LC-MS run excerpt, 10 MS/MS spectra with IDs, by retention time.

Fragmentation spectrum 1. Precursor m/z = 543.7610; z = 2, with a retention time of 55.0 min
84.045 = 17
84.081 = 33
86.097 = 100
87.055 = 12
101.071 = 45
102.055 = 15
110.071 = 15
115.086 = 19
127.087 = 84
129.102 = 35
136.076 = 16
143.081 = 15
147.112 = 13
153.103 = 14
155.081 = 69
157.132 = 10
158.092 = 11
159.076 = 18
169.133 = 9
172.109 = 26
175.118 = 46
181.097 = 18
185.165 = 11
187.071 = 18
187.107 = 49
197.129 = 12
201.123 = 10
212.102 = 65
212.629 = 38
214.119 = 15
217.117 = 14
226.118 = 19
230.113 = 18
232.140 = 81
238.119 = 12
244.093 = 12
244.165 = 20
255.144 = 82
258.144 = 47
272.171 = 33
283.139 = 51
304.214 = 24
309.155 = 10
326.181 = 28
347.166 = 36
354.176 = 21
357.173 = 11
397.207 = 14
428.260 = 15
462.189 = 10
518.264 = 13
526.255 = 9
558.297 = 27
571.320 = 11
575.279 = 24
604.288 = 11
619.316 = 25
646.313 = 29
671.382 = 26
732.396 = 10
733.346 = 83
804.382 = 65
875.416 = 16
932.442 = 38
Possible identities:
1. GPGAASALDDGR (99%)
Theoretical neutral mass: 1085.5102 Da | Precursor error: -2.5 ppm
Explained peaks: 175.118 -> y1, 232.140 -> y2, 347.166 -> y3, 462.189 -> y4, 575.279 -> y5, 646.313 -> y6, 733.346 -> y7, 804.382 -> y8, 875.416 -> y9, 932.442 -> y10, 155.081 -> b2, 212.102 -> b3, 283.139 -> b4, 354.176 -> b5, 158.092 -> y1-NH3, 127.087 -> a2, 255.144 -> a4, 326.181 -> a5, 115.086 -> AA-CO internal, 143.081 -> AA internal, 159.076 -> AS internal, 226.118 -> PGA internal, 230.113 -> AAS internal, 86.097 -> L/I immonium

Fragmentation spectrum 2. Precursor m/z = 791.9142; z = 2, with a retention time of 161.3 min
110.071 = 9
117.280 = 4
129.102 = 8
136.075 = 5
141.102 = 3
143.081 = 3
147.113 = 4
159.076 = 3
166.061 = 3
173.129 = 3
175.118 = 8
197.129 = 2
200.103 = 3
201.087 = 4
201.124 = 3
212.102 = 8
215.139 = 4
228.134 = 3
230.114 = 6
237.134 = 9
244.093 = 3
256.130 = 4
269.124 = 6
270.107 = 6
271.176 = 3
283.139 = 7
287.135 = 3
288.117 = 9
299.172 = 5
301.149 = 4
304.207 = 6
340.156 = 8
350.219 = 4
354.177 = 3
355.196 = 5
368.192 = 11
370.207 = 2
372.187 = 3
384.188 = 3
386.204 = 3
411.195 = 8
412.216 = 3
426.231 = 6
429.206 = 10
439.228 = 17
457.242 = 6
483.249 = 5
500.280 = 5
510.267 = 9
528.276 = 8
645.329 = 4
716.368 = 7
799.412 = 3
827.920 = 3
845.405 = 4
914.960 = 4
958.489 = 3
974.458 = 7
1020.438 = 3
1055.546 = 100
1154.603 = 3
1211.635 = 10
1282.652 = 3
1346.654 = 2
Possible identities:
1. AASAAGVPLEAGGEQVR (99%)
Theoretical neutral mass: 1581.8111 Da | Precursor error: +1.7 ppm
Explained peaks: 175.118 -> y1, 645.329 -> y6, 716.368 -> y7, 845.405 -> y8, 958.489 -> y9, 1055.546 -> y10, 1154.603 -> y11, 1211.635 -> y12, 1282.652 -> y13, 143.081 -> b2, 230.114 -> b3, 301.149 -> b4, 372.187 -> b5, 429.206 -> b6, 528.276 -> b7, 212.102 -> b3-H2O, 283.139 -> b4-H2O, 354.177 -> b5-H2O, 411.195 -> b6-H2O, 510.267 -> b7-H2O, 500.280 -> a7, 159.076 -> AS internal, 197.129 -> VP internal, 200.103 -> AAG internal, 201.087 -> EA internal, 228.134 -> QV internal, 244.093 -> GGE internal, 287.135 -> SAAG internal, 299.172 -> AAGV internal

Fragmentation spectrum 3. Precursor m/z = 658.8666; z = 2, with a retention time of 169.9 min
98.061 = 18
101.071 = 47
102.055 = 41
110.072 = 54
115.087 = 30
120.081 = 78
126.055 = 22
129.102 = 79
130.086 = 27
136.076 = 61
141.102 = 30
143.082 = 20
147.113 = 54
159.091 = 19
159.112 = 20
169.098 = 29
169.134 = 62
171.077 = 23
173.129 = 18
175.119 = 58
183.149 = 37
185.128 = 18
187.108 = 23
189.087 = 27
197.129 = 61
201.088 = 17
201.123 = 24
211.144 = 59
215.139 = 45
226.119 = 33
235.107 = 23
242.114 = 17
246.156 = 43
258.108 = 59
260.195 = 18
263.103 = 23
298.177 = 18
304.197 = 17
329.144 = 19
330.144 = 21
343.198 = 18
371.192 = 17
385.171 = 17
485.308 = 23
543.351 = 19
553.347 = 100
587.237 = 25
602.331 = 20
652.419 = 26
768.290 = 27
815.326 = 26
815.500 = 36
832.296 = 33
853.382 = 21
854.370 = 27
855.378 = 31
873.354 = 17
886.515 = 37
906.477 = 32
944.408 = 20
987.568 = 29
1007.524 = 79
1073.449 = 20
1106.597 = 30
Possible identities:
1. LPVTTTESEVIK (99%)
Theoretical neutral mass: 1315.7235 Da | Precursor error: -3.7 ppm
Explained peaks: 147.113 -> y1, 260.195 -> y2, 906.477 -> y8, 1007.524 -> y9, 1106.597 -> y10, 602.331 -> y11 2+, 211.144 -> b2, 129.102 -> y1-H2O, 130.086 -> y1-NH3, 183.149 -> a2, 102.055 -> E immonium

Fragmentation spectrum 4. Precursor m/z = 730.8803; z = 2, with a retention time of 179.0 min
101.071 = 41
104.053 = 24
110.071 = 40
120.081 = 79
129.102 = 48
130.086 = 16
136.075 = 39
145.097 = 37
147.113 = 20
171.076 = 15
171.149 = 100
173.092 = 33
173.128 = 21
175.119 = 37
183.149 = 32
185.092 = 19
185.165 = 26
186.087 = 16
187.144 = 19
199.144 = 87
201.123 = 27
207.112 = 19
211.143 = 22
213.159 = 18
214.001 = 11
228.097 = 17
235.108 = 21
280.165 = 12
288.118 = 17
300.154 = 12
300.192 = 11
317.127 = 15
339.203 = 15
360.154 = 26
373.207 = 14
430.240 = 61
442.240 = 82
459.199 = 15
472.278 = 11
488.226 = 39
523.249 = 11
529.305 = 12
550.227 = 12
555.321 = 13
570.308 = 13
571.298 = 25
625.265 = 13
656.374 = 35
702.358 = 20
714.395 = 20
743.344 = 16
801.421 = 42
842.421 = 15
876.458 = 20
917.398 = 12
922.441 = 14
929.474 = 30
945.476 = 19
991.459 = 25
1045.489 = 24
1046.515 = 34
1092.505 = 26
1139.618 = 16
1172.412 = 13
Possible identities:
1. SFSPLQSGQVPTGR (99%)
Theoretical neutral mass: 1459.7419 Da | Precursor error: +2.8 ppm
Explained peaks: 175.119 -> y1, 430.240 -> y4, 529.305 -> y5, 714.395 -> y7, 801.421 -> y8, 929.474 -> y9, 1139.618 -> y11, 570.308 -> y11 2+, 235.108 -> b2, 207.112 -> a2, 339.203 -> PLQ internal, 101.071 -> Q immonium, 120.081 -> F immonium

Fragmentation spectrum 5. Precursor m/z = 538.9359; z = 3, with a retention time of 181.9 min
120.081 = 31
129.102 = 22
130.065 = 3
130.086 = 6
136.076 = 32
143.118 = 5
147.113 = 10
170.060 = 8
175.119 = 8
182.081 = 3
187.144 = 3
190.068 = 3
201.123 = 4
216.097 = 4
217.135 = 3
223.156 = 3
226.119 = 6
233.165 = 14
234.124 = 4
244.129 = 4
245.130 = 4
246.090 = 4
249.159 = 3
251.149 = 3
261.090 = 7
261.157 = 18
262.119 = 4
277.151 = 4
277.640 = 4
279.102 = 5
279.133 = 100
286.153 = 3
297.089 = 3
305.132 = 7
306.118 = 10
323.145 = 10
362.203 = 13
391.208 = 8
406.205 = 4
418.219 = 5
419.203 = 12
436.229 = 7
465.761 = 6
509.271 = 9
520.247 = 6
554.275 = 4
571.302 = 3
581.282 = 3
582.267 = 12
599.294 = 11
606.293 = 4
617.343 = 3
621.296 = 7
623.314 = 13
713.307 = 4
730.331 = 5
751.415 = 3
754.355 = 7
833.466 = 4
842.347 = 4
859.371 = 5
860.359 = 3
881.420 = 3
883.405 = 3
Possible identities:
1. WVHLDTEITNSSGR (90%)
Theoretical neutral mass: 1613.7798 Da | Precursor error: +3.8 ppm
Explained peaks: 175.119 -> y1, 406.205 -> y4, 520.247 -> y5, 621.296 -> y6, 286.153 -> b2, 881.420 -> b7
Further peaks fit a co-eluting peptide: QGHIYMEMNFTNK/3 at m/z 538.25, with 147.113 -> y1, 261.157 -> y2, 323.145 -> b3, 362.203 -> y3, 436.229 -> b4, 509.271 -> y4, 599.294 -> b5, 623.314 -> y5, 730.331 -> b6, 754.355 -> y6, 859.371 -> b7

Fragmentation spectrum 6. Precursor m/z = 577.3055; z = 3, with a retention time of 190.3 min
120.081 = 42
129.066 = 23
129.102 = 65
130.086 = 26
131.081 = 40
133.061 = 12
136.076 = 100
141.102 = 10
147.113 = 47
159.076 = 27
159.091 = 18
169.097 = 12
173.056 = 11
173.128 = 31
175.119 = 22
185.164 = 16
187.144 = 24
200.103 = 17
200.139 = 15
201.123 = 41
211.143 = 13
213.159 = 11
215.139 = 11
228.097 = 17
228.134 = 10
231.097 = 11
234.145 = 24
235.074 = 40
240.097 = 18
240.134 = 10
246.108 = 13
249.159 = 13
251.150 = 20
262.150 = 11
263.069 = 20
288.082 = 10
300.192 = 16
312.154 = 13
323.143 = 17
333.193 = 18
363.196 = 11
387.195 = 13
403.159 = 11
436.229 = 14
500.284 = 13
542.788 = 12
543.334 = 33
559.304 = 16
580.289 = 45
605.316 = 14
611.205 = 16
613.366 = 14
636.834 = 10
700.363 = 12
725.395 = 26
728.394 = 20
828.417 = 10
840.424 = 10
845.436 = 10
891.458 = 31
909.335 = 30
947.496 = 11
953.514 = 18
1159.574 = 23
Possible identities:
1. SASLVLPAYQHTDLSK (90%)
Theoretical neutral mass: 1728.9046 Da | Precursor error: -5.8 ppm
Explained peaks: 147.113 -> y1, 234.145 -> y2, 700.363 -> y6, 828.417 -> y7, 1159.574 -> y10, 580.289 -> y10 2+, 636.834 -> y11 2+, 159.076 -> b2, 246.108 -> b3, 129.102 -> y1-H2O, 130.086 -> y1-NH3, 228.097 -> b3-H2O, 131.081 -> a2, 300.192 -> SLV internal, 136.076 -> Y immonium

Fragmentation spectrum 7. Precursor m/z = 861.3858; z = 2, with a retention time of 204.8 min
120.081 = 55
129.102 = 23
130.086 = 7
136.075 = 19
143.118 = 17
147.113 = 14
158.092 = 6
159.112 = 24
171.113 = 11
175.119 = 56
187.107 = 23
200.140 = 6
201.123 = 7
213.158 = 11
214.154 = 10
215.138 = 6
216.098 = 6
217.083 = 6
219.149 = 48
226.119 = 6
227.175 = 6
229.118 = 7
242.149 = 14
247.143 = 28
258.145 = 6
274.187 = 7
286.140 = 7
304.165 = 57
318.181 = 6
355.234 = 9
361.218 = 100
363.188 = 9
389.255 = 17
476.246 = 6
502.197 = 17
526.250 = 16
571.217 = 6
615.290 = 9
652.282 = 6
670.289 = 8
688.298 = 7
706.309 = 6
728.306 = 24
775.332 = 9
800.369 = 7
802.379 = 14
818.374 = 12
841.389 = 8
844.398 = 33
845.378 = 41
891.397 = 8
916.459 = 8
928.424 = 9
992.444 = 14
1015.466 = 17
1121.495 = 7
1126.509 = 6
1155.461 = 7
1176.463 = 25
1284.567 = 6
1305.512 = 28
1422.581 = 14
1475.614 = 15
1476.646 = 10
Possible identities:
1. VFGIEC[Carboxymethyl]SSISDYSEK (99%)
Theoretical neutral mass: 1720.7502 Da | Precursor error: +4.0 ppm
Explained peaks: 147.113 -> y1, 363.188 -> y3, 526.250 -> y4, 728.306 -> y6, 841.389 -> y7, 928.424 -> y8, 1015.466 -> y9, 1176.463 -> y10, 1305.512 -> y11, 1475.614 -> y13, 247.143 -> b2, 304.165 -> b3, 129.102 -> y1-H2O, 130.086 -> y1-NH3, 258.145 -> y2-H2O, 219.149 -> a2, 318.181 -> FGI internal, 120.081 -> F immonium, 136.075 -> Y immonium

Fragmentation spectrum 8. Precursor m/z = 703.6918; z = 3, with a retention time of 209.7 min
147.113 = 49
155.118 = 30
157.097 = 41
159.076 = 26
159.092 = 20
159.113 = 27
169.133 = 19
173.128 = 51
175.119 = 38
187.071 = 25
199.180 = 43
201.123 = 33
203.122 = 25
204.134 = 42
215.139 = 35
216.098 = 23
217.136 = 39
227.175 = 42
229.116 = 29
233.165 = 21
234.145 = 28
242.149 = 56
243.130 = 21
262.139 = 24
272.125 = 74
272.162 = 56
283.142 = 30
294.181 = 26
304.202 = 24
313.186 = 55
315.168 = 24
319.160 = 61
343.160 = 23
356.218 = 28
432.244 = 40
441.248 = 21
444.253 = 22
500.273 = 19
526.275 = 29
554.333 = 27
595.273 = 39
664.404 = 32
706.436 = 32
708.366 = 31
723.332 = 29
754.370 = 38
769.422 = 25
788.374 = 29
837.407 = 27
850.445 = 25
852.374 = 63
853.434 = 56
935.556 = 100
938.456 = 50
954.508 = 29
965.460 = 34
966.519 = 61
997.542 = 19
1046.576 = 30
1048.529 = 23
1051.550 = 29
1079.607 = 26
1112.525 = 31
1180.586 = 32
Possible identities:
1. LQALQSQVEFLEQSM[Oxidation]VDK (99%)
Theoretical neutral mass: 2108.0460 Da | Precursor error: +3.6 ppm
Explained peaks: 147.113 -> y1, 262.139 -> y2, 595.273 -> y5, 723.332 -> y6, 852.374 -> y7, 965.460 -> y8, 1112.525 -> y9, 242.149 -> b2, 313.186 -> b3, 554.333 -> b5, 769.422 -> b7, 788.374 -> y7-CH4SO, 1048.529 -> y9-CH4SO, 315.168 -> SQV internal, 441.248 -> QALQ internal

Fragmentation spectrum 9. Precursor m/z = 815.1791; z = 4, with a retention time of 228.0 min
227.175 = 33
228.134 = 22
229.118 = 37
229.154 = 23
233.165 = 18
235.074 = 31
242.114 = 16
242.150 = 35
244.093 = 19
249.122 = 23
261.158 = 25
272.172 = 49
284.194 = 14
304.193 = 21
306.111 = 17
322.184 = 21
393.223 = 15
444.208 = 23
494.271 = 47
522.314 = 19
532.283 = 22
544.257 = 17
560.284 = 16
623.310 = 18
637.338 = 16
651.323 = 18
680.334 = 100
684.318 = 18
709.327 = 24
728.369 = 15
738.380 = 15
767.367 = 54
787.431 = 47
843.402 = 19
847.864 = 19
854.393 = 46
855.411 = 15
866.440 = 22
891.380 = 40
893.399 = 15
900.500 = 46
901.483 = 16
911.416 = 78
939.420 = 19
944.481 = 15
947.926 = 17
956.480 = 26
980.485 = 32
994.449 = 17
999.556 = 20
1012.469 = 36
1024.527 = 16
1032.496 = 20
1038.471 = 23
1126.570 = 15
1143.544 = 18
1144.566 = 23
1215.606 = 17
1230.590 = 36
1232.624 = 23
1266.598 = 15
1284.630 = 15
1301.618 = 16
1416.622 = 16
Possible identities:
1. LAPDFDKIVESLSLLKDLFTTGSSGETAFR (90%)
Theoretical neutral mass: 3256.6867 Da | Precursor error: +0.2 ppm
Explained peaks: 322.184 -> y2, 393.223 -> y3, 494.271 -> y4, 623.310 -> y5, 680.334 -> y6, 767.367 -> y7, 854.393 -> y8, 911.416 -> y9, 1012.469 -> y10, 900.500 -> b8, 999.556 -> b9, 1215.606 -> b11, 893.399 -> y9-H2O, 994.449 -> y10-H2O, 956.480 -> y18-H2O 2+

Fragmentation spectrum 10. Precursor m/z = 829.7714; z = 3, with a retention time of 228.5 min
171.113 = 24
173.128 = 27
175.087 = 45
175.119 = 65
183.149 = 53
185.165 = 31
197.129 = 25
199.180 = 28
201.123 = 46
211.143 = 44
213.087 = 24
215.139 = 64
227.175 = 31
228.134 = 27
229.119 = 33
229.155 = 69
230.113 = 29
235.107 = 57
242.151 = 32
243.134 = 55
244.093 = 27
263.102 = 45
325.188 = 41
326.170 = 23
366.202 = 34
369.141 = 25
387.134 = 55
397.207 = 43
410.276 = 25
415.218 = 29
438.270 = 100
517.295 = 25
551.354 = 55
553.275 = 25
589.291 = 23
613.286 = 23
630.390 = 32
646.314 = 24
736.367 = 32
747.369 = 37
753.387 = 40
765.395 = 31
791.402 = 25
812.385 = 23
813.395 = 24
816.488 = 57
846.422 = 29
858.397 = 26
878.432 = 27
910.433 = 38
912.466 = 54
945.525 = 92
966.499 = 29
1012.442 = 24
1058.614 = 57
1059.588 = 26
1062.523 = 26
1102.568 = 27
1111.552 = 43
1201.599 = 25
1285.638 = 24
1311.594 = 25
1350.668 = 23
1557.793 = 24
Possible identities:
1. EITAIESSVPC[Carboxymethyl]QLLESVLQELK (90%)
Theoretical neutral mass: 2486.2826 Da | Precursor error: +3.9 ppm
Explained peaks: 517.295 -> y4, 630.390 -> y5, 816.488 -> y7, 945.525 -> y8, 1058.614 -> y9, 1557.793 -> y13, 243.134 -> b2, 415.218 -> b4, 326.170 -> b3-H2O, 397.207 -> b4-H2O, 813.395 -> b8-H2O, 912.466 -> b9-H2O, 215.139 -> a2, 387.134 -> PC[Carboxymethyl]Q internal

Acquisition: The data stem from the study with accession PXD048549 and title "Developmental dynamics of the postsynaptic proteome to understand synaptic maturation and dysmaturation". The study's record names Callithrix jacchus and Mus musculus. The study tracks how the protein composition of the postsynaptic density changes during brain development in mice (2 to 12 weeks) and common marmosets (0 to 24 months) using label-free proteomics of purified postsynaptic density fractions. This dataset holds a single marmoset brain run, so it supports no within-dataset comparison. Postsynaptic density purified by differential and sucrose gradient centrifugation; reduction, carboxymethylation, desalting, trypsin digestion; nano-LC C18 250 min gradient on Q Exactive HF-X, positive mode, top-10 data-dependent acquisition, label-free quantification. Sample conditions: health: normal; time: adult; extract: postsynaptic density fraction. Proteins were digested with trypsin. Fragmentation by HCD; spectra measured on Q Exactive HF-X.